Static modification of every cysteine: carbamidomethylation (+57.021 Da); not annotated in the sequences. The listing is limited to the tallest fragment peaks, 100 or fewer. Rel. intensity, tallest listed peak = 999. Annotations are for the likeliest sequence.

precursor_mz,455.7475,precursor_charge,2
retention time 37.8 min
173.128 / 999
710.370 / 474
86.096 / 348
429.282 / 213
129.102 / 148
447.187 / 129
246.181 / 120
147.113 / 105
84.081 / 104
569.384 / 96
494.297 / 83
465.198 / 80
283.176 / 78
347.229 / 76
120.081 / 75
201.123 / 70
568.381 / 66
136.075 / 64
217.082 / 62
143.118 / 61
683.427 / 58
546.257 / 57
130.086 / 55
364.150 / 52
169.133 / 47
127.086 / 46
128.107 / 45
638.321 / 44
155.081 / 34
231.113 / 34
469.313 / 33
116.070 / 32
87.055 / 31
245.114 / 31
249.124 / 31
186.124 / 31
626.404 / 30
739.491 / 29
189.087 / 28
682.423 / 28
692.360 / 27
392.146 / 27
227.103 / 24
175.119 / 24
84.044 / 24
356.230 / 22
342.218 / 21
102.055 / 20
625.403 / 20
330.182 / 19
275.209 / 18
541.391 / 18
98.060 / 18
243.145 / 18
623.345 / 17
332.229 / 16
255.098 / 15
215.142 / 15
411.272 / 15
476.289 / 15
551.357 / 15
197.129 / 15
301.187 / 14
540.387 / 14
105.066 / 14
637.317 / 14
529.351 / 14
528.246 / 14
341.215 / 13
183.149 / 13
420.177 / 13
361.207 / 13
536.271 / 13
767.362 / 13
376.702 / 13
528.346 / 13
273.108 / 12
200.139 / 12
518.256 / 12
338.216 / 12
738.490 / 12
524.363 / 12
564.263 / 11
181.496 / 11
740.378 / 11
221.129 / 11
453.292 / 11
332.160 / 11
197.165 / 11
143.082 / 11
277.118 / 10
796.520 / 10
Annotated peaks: 84.044 -> imm(E-H2O) | 84.081 -> imm(K-NH3) | 86.096 -> imm(L/I) | 102.055 -> imm(E) | 120.081 -> imm(F) | 129.102 -> y1-H2O | 130.086 -> y1-NH3 | 147.113 -> y1 | 173.128 -> a2 | 189.087 -> SE-CO internal | 201.123 -> b2 | 217.082 -> SE internal | 221.129 -> FT-CO internal | 231.113 -> FT-H2O internal | 246.181 -> y2 | 249.124 -> FT internal | 277.118 -> EF internal | 347.229 -> y3 | 364.150 -> SEF internal | 465.198 -> SEFT internal | 476.289 -> y4-H2O | 494.297 -> y4 | 536.271 -> a5 | 546.257 -> b5-H2O | 564.263 -> b5 | 623.345 -> y5 | 692.360 -> y6-H2O | 710.370 -> y6
Putative IDs: {"SISEFTVK": "99%"}
Modified residues: none | Elemental formula: C41H67N9O14 | Explained intensity: 63% | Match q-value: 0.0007 | Residues whose order the peaks leave open: S1-I2
Probably mixed in: KNILVIGPVPGKK (3+, m/z 454.97): 243.145 -> b2 | 275.209 -> y2 | 332.229 -> y3 | 356.230 -> b3 | 429.282 -> y4 | 469.313 -> b4 | 568.381 -> b5 | 625.403 -> y6 | 682.423 -> y7 | 738.490 -> b7

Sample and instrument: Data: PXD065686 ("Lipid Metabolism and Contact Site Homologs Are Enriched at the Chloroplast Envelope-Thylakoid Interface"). Material from Lathyrus oleraceus was analysed. Recorded for this sample: material: chloroplast membrane fraction; extract: sucrose gradient membrane fraction, in-gel tryptic digest. The protein sample was treated with trypsin for digestion. Spectra were acquired on Orbitrap Eclipse.